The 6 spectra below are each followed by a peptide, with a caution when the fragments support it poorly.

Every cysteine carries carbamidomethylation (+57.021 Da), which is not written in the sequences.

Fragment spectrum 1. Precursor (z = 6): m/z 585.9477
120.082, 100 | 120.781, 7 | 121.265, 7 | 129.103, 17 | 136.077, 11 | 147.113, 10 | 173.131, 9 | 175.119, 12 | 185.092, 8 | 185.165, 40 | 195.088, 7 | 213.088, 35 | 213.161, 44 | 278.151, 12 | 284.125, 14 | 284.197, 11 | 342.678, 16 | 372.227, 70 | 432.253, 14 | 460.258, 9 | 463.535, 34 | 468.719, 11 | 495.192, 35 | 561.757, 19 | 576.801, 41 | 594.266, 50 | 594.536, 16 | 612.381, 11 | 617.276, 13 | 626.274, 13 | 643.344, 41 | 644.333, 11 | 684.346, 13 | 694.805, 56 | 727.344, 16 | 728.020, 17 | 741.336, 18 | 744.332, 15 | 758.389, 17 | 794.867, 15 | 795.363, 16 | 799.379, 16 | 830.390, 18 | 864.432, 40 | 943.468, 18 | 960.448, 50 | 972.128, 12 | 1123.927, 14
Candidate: NENHVFPDAIGHHIQNVTVHEGEHDS[Formyl]HGSIR - 0.20 / NENHVFPDAIGHHIQNVTVHEGEHDSHGS[Formyl]IR - 0.15
The doubt is over which residue is modified.
Annotation for the first candidate:
120.08 → immonium F
175.12 → y1
185.09 → int. PD-CO
195.09 → int. GH
213.09 → int. PD
284.13 → int. PDA
342.68 → y6^2+
432.25 → y4
463.54 → y12^3+
468.72 → y8^2+
495.19 → b4
561.76 → y10^2+
594.27 → b5
617.28 → y11-H2O^2+
626.27 → y11^2+
684.35 → y6
694.81 → y12^2+
727.34 → y19^3+
741.34 → b6
744.33 → y13^2+
794.87 → y14^2+
795.36 → y14^2+ 13C
799.38 → y7

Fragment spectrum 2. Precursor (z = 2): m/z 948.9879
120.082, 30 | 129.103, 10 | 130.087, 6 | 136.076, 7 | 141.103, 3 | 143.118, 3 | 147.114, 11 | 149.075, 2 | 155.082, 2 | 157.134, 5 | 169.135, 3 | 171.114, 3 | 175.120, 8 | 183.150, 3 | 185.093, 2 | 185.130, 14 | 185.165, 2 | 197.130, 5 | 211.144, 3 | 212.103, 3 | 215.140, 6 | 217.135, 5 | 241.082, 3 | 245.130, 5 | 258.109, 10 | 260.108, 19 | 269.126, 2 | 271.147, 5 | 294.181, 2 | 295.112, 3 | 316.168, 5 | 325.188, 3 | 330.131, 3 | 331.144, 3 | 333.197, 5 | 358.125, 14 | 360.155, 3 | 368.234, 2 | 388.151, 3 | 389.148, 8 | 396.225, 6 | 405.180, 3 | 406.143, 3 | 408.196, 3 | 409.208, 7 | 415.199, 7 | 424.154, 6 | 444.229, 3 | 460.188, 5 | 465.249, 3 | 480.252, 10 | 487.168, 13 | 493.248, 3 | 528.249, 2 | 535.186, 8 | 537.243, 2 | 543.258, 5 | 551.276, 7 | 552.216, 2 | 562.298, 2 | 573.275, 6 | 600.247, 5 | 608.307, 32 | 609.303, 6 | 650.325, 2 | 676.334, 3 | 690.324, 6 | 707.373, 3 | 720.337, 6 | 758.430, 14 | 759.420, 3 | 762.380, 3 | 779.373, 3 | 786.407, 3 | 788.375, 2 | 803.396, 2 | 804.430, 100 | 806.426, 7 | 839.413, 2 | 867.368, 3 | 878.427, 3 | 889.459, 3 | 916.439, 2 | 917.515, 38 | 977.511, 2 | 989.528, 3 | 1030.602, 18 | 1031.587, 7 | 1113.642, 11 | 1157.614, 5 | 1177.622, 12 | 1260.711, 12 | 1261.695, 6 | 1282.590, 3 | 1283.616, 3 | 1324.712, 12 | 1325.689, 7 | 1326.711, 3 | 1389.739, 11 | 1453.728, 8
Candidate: LAMQEFM[Oxidation]ILPVGAAS[Formyl]FK - 0.90
Annotation:
120.08 → immonium F
129.10 → y1-H2O
130.09 → y1-NH3
147.11 → y1
157.13 → a2
169.14 → int. PV-CO
183.15 → int. LP-CO
185.13 → b2
197.13 → int. PV
211.14 → int. LP
258.11 → int. QE
260.11 → int. MQ
294.18 → y2
295.11 → int. FM[Oxidation]
316.17 → b3
325.19 → int. PVGA
331.14 → int. AMQ
389.15 → int. MQE
396.23 → int. PVGAA
405.18 → int. QEF
406.14 → int. EFM[Oxidation]-H2O
408.20 → int. FM[Oxidation]I
409.21 → y3
424.15 → int. EFM[Oxidation]
444.23 → b4
460.19 → int. AMQE
480.25 → y4
537.24 → int. EFM[Oxidation]I
551.28 → y5
552.22 → int. QEFM[Oxidation]
573.28 → b5
608.31 → y6
707.37 → y7
720.34 → b6
786.41 → y8-H2O
804.43 → y8
867.37 → b7
917.52 → y9
1030.60 → y10
1177.62 → y11
1260.71 → y12-CH4SO
1324.71 → y12
1389.74 → y13-CH4SO
1453.73 → y13

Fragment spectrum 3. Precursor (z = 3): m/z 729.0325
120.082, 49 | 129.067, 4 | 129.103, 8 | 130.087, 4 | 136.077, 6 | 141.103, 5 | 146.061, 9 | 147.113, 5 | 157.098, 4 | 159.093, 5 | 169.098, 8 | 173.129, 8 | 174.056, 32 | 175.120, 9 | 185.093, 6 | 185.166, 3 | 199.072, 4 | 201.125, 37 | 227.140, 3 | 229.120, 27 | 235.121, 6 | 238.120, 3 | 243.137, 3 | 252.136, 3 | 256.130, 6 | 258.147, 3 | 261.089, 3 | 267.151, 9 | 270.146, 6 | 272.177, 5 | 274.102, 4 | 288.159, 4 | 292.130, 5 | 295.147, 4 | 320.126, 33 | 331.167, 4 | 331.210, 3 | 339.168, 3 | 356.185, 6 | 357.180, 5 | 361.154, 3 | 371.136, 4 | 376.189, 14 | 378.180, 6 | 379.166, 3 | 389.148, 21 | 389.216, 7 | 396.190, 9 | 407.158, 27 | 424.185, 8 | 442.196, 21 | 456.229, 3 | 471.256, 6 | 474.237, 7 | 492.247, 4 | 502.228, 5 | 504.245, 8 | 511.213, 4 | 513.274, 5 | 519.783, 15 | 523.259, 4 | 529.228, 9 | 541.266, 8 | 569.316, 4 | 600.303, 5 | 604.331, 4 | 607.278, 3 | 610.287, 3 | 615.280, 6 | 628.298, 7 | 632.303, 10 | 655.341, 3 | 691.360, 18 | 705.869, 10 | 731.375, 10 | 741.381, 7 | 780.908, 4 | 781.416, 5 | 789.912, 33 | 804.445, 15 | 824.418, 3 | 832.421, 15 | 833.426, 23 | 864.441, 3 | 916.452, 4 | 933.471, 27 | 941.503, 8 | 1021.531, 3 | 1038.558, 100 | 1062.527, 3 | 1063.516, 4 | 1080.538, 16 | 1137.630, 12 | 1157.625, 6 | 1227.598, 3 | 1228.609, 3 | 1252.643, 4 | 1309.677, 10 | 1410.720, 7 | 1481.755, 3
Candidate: TW[Dioxidation]SISPATGDVPHLSCLGVR - 0.90
Annotation:
129.10 → int. GV-CO
141.10 → int. PA-CO
157.10 → int. GV
159.09 → immonium W
169.10 → int. PA
173.13 → int. SI-CO
175.12 → y1
185.09 → int. SP
201.13 → int. SI
235.12 → int. PH
238.12 → int. SPA-H2O
252.14 → int. PAT-H2O
256.13 → int. SPA
270.15 → int. PAT
288.16 → int. SIS
292.13 → a2
320.13 → b2
331.21 → y3
357.18 → int. SPAT
361.15 → int. LSC
379.17 → a3
389.15 → b3-H2O
407.16 → b3
442.20 → int. PATGD
471.26 → y8^2+
502.23 → b4-H2O
519.78 → y9^2+
541.27 → int. PATGDV
569.32 → y10^2+
604.33 → y5
607.28 → b5
655.34 → y12^2+
691.36 → y6
705.87 → y13^2+
741.38 → y14^2+
780.91 → y15-H2O^2+
781.42 → y15-H2O^2+ 13C
789.91 → y15^2+
804.45 → y7
824.42 → y16-H2O^2+
833.43 → y16^2+
941.50 → y8
1021.53 → y9-NH3
1038.56 → y9
1137.63 → y10
1252.64 → y11
1309.68 → y12
1410.72 → y13
1481.76 → y14

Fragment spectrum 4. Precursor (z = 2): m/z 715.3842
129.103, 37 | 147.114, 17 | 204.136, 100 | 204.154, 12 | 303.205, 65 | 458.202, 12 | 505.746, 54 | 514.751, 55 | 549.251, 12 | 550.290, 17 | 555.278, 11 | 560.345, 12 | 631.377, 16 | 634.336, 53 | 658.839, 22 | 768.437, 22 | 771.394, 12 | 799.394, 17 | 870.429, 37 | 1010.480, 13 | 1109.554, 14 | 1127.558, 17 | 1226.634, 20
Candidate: LSGGD[Dehydrated]HIHAGTVVGK - 0.50 / LS[Dehydrated]GGDHIHAGTVVGK - 0.35
The doubt is over which residue is modified.
Annotation for the first candidate:
129.10 → y1-H2O
147.11 → y1
204.14 → y2
303.21 → y3
505.75 → b11-H2O^2+
514.75 → b11^2+
549.25 → b6
555.28 → b12-H2O^2+
560.35 → y6
631.38 → y7
658.84 → y14^2+
768.44 → y8
771.39 → a8
799.39 → b8
870.43 → b9
1010.48 → b11-H2O
1109.55 → b12-H2O
1127.56 → b12
1226.63 → b13

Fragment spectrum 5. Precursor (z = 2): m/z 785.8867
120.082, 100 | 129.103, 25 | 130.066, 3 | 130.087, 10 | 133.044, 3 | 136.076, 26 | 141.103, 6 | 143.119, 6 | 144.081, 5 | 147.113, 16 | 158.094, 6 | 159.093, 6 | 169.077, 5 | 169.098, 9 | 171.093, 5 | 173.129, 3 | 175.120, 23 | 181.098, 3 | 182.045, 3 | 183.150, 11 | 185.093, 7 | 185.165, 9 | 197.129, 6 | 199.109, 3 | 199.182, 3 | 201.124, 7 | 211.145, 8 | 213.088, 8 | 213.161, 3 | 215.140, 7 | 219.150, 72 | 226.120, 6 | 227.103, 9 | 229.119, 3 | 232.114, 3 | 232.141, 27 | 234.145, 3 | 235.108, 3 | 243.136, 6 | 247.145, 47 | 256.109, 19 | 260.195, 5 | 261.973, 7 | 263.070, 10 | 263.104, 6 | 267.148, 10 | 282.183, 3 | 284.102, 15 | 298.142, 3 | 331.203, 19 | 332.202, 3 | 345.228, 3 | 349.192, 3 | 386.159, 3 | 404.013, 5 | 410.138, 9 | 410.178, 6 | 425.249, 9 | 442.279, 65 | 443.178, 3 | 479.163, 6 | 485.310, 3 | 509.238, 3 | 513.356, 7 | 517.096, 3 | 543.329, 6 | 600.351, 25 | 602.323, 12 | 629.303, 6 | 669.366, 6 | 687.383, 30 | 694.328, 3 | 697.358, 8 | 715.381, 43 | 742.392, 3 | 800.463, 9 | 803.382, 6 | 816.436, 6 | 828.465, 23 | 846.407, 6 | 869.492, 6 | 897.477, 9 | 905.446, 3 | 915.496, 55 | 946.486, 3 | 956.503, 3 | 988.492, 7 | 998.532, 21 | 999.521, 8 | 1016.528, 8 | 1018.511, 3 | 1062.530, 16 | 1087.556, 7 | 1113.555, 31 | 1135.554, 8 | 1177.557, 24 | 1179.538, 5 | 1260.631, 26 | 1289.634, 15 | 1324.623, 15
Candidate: VFFDM[Oxidation]SLS[Formyl]GTPIGR - 0.70 / VFFDM[Oxidation]S[Formyl]LSGTPIGR - 0.20
The doubt is over which residue is modified.
Annotation for the first candidate:
120.08 → immonium F
158.09 → y1-NH3
173.13 → int. SL-CO
175.12 → y1
181.10 → int. TP-H2O
183.15 → int. PI-CO
199.11 → int. TP
201.12 → int. SL
211.15 → int. PI
219.15 → a2
229.12 → int. LS[Formyl]
232.14 → y2
235.11 → int. FD-CO
247.15 → b2
263.07 → int. DM[Oxidation]
263.10 → int. FD
345.23 → y3
349.19 → y7-H2O^2+
410.14 → int. FDM[Oxidation]
425.25 → y4-NH3
442.28 → y4
509.24 → b4
543.33 → y5
600.35 → y6
697.36 → y7-H2O
715.38 → y7
828.47 → y8
897.48 → y9-H2O
915.50 → y9
998.53 → y10-CH4SO
1062.53 → y10
1113.56 → y11-CH4SO
1177.56 → y11
1260.63 → y12-CH4SO
1324.62 → y12

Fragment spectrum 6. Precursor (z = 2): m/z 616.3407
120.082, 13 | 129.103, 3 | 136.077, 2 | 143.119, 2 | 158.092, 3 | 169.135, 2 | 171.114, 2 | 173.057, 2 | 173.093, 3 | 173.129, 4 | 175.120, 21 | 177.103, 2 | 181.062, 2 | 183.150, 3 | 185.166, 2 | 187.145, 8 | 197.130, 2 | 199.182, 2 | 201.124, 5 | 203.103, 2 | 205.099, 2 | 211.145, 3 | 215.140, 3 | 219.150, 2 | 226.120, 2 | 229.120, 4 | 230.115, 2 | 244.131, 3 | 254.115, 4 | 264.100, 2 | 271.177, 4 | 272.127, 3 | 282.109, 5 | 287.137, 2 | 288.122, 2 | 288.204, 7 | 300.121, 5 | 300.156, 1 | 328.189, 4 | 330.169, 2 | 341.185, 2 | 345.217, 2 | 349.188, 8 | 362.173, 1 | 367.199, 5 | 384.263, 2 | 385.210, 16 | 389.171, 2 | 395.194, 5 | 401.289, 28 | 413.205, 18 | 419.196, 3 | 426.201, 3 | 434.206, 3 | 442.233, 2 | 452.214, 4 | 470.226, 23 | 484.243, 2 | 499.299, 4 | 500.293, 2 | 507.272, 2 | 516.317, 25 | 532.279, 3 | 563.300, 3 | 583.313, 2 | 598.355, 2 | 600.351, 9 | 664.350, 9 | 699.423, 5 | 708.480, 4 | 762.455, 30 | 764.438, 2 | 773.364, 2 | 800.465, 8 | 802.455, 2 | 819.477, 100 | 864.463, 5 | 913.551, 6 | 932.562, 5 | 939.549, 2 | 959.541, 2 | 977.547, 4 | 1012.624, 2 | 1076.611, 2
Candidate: [Glu->pyro-Glu]-ESTLGFVDLLR - 0.75
Annotation:
120.08 → immonium F
143.12 → int. LG-CO
158.09 → y1-NH3
171.11 → int. LG
175.12 → y1
177.10 → int. GF-CO
181.06 → b2-H2O
187.15 → int. TL-CO
197.13 → int. TL-H2O
201.12 → int. DL-CO
205.10 → int. GF
215.14 → int. TL
229.12 → int. DL
271.18 → y2-NH3
272.13 → a3
282.11 → b3-H2O
288.20 → y2
300.12 → b3
328.19 → int. VDL
362.17 → int. FVD
384.26 → y3-NH3
385.21 → a4
395.19 → b4-H2O
401.29 → y3
413.21 → b4
419.20 → int. GFVD
442.23 → a5
452.21 → b5-H2O
470.23 → b5
516.32 → y4
598.36 → y5-NH3
762.46 → y6
802.46 → y7-NH3
819.48 → y7
932.56 → y8

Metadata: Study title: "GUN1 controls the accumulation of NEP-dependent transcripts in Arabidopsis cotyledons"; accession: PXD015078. Material from Arabidopsis thaliana was analysed. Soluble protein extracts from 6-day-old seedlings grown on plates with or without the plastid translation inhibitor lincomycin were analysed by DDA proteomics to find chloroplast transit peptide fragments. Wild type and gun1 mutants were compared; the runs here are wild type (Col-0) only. The digestion used trypsin. Measurements were performed with Q Exactive as the instrument.